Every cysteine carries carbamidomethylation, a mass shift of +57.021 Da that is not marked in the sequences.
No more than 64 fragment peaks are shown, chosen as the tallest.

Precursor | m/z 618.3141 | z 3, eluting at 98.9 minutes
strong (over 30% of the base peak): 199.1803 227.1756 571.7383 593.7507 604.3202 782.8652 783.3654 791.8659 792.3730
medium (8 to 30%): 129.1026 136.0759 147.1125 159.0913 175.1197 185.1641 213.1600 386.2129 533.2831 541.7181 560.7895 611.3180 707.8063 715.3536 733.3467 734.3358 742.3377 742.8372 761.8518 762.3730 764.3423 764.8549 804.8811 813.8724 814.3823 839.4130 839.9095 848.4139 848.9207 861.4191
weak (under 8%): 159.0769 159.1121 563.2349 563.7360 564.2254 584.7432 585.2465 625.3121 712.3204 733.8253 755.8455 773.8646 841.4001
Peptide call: ILVLIDTWQEAFGGPR with a calcium ion in place of two protons (+37.947 Da) (unlocalised)
ID confidence: 90%
Other possibilities: none found
Neutral mass: 1851.920 Da
Peak identities: a2 = 199.1803 | b2 = 227.1756 | y6 = 604.3202 | y5 = 533.2831 | y1 = 175.1197 | y13(2+) = 764.3423 | y4 = 386.2129 | y7-H2O = 715.3536 | immonium W = 159.0913 | y14(2+) = 813.8724 | y12(2+) = 707.8063 | y14-H2O(2+) = 804.8811 | y8 = 861.4191

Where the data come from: Sample source (organism): Arabidopsis thaliana. Recorded for this sample: strain: Col-0; material: roots; treatment: naphthyl acetic acid; dose: 5 µM; time: 3 days after treatment (17 days growth); medium: 0.3x Murashige and Skoog, 1% sucrose, liquid; extract: anti-GFP co-immunoprecipitation of crosslinked microsomes. Digestion of the proteins employed trypsin. Source instrument: Q Exactive.